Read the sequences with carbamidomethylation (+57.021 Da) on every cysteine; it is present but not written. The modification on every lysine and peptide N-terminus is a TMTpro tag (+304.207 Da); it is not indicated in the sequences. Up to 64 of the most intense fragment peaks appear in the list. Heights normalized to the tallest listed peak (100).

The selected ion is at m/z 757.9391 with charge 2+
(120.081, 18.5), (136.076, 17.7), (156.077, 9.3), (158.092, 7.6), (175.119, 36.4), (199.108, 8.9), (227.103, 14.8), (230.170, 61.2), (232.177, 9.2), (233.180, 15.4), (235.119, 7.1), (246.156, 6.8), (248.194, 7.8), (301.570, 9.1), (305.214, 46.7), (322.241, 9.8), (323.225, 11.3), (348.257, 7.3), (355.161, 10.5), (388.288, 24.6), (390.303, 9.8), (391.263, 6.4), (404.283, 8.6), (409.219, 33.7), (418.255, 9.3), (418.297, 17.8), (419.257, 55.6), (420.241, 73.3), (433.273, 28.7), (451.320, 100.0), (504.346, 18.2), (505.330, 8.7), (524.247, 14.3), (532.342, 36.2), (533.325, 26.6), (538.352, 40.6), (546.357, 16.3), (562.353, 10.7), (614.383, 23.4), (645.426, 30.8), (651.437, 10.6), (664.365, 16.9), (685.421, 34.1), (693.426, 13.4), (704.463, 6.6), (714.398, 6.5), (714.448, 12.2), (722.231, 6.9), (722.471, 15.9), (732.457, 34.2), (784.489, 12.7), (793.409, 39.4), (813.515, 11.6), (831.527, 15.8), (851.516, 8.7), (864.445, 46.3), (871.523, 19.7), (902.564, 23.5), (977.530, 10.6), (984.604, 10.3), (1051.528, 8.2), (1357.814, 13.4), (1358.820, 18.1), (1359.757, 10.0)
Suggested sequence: DLMEAISK
P(correct): 99%
Modified residues: only the fixed ones
Elemental formula: C54[13C]14H117N11[15N]4O20S
Calculated mass: 1513.8671 Da
Precursor error: -2.3 ppm
Share of listed intensity explained: 34%
Protein's organism: Rattus norvegicus
Order not fixed by the main ion series: none
Matched peaks:
y1	451.32
b1	420.24
cleaved tag	305.21
b5	864.45
y2	538.35
b4	793.41
b2	533.33
b3	664.37
y4	722.47
y3	651.44
b6	977.53
a2	505.33
y5	851.52
y4-18	704.46

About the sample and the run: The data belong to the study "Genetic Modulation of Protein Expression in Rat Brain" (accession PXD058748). The biological source of the sample is Rattus norvegicus. The sample: material: whole brain. Digestion protease: trypsin. The mass spectrometer used was Orbitrap Fusion, with HCD as the fragmentation method.